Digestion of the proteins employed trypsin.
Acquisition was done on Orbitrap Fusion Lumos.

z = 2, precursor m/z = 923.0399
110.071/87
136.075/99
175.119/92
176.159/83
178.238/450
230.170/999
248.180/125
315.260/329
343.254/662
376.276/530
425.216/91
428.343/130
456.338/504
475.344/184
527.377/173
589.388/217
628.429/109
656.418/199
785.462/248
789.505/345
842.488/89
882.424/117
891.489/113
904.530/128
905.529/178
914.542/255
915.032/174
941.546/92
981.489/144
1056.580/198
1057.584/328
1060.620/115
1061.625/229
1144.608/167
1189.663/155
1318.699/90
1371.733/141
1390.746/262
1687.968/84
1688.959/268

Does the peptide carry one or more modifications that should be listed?
Yes, as follows: a TMT 6/10/11-plex tag on the N-terminus and a TMT 6/10/11-plex tag on K13.

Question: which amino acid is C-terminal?
It is lysine (K).

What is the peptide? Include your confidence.
* [+229.1629]-LIAEEGVDSLNVK[+229.1629] (99%)

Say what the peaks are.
{"whole tag": 230.170, "a1": 315.260, "b1": 343.254, "y1": 376.276, "a2": 428.343, "b2": 456.338, "y2": 475.344, "b3": 527.377, "y3": 589.388, "b4": 656.418, "b5": 785.462, "y5": 789.505, "b6": 842.488, "y6": 904.530, "b7": 941.546, "b8": 1056.580, "y8": 1060.620, "y9": 1189.663, "y10": 1318.699, "y11-H2O": 1371.733}

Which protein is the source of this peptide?
Mitochondrial proton/calcium exchanger protein (LETM1, A0ABI7YK53), residues 360 to 372.